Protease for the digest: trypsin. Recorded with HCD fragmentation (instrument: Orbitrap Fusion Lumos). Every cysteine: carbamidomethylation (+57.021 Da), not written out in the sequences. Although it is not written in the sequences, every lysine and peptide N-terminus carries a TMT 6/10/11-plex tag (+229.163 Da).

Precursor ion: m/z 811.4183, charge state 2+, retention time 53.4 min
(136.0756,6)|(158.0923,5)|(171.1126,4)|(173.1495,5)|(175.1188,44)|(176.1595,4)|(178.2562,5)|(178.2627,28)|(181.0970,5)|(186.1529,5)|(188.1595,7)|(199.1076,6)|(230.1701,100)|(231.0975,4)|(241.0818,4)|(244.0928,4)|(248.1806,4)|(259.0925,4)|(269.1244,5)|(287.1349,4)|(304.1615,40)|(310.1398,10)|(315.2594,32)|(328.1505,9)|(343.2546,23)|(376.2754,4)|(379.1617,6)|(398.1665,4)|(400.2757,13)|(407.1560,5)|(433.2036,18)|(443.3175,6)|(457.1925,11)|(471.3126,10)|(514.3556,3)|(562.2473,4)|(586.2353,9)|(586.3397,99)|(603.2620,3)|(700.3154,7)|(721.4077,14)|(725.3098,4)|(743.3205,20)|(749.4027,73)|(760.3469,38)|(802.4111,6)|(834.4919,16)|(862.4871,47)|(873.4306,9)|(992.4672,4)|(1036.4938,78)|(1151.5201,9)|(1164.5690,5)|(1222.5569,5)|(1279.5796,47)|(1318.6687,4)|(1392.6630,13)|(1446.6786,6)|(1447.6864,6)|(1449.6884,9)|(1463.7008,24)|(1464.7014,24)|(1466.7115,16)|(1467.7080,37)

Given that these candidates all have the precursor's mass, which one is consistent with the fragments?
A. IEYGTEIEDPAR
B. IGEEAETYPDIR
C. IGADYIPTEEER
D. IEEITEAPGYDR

Answer: C, IGADYIPTEEER.

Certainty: confident, 99%
Marked peaks:
m/z 230.17: tag ion
m/z 586.34: b4
m/z 1036.49: y8
m/z 749.40: b5
m/z 1279.58: y11
m/z 862.49: b6
m/z 175.12: y1
m/z 304.16: y2
m/z 760.35: y6
m/z 315.26: a1
m/z 343.25: b1
m/z 743.32: y6-NH3
m/z 433.20: y3
m/z 834.49: a6
m/z 721.41: a5
m/z 400.28: b2
m/z 457.19: internal PTEE
m/z 310.14: internal PTE-H2O
m/z 471.31: b3
m/z 1151.52: y9
m/z 328.15: internal PTE
m/z 586.24: internal PTEEE
m/z 873.43: y7
m/z 199.11: internal PT
m/z 136.08: imm Y
m/z 443.32: a3
m/z 802.41: precursor-H2O++
m/z 158.09: y1-NH3
m/z 1222.56: y10
m/z 407.16: internal GADY
m/z 181.10: internal PT-H2O
m/z 259.09: internal EE
m/z 562.25: y4
m/z 287.13: y2-NH3
m/z 1318.67: b10
m/z 241.08: internal EE-H2O
m/z 244.09: internal GAD
m/z 231.10: internal TE
m/z 171.11: internal PT-CO